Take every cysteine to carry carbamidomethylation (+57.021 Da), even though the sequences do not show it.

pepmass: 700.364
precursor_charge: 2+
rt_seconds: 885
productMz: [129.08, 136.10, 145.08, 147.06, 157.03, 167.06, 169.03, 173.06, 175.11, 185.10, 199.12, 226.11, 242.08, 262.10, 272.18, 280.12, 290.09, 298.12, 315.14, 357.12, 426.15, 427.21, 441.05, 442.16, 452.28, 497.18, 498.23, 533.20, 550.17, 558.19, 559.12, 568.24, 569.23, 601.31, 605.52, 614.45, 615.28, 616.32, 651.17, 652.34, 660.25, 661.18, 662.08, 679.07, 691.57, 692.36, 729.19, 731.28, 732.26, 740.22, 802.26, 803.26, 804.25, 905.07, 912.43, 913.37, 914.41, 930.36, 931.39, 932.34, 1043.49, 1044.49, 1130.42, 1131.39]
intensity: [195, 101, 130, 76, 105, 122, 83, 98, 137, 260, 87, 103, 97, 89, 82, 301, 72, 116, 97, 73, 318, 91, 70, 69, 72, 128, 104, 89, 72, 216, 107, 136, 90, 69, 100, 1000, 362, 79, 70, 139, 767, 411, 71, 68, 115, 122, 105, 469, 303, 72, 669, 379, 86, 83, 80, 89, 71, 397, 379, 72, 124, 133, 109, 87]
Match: TAPSLQAAPSATER
Probability: 99%
Other contenders: none
Matched intensity: 51%
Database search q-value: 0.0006
Protein match: Altered disjunction (ald, B6UW20)
Protein positions: 63-76
Observed mass: 1398.713 Da
Stretches of unproven order: T1-A2, P9-E13
Fragment assignments: a(2)+ (145.08), y(1)-H2O+ (157.03), b(2)+ (173.06), y(1)+ (175.11), a(3)+ (242.08), b(4)+ (357.12), b(5)-H2O+ (452.28), y(12)++ (614.45), b(7)-H2O+ (651.17), b(7)-NH3+ (652.34), y(6)+ (660.25), y(6)+ 13C (661.18), precursor-H2O++ (691.57), y(7)+ (731.28), b(8)+ (740.22), y(8)+ (802.26), y(8)+ 13C (803.26), y(9)-H2O+ (912.43), y(9)-NH3+ (913.37), y(9)+ (930.36), y(10)+ (1043.49), y(11)+ (1130.42), y(11)+ 13C (1131.39)

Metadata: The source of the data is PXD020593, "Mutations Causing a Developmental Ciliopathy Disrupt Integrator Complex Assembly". The study covers Drosophila melanogaster and Homo sapiens. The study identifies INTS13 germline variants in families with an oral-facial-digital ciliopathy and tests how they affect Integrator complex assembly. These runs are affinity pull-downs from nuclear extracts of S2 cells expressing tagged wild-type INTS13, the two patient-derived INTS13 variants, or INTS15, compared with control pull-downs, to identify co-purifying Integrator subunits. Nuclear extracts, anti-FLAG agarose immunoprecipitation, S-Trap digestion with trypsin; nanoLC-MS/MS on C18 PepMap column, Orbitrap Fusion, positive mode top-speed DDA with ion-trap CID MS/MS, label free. The proteins underwent trypsin digestion. Note that the instrument was Orbitrap Fusion. Fragment masses are of low resolution, good to about 0.5 m/z.